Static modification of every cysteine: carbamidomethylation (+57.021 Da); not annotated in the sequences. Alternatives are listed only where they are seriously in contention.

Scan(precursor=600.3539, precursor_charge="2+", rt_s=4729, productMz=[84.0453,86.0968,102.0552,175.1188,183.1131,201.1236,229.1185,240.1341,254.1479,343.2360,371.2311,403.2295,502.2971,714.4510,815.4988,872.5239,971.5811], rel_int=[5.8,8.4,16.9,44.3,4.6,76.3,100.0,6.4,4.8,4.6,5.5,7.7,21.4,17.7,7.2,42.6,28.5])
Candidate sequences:
1. VEVGTIVVLDR: secure, 99%
Monoisotopic mass: 1198.6921 Da | Share of listed intensity explained: 95% | Bonds covered: 7 of 10 | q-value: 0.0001 | Protein: 50S ribosomal protein L21 (RSA3_01885, A0A147FBK9) | Order not fixed by the main ion series: V1-E2, I6-V7, L9-D10
Labelled peaks:
| m/z | ion |
|---|---|
| 84.0453 | immonium E-H2O |
| 86.0968 | immonium L/I |
| 102.0552 | immonium E |
| 175.1188 | y1 |
| 201.1236 | a2 |
| 229.1185 | b2 |
| 371.2311 | internal VGTI |
| 403.2295 | y3 |
| 502.2971 | y4 |
| 714.4510 | y6 |
| 815.4988 | y7 |
| 872.5239 | y8 |
| 971.5811 | y9 |

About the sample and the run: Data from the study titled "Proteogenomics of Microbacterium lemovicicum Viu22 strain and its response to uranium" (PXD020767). Material from Microbacterium sp. LEw-1055 was analysed. Experimental condition: strain: Viu22. Enzyme: trypsin. MS used: Q Exactive HF.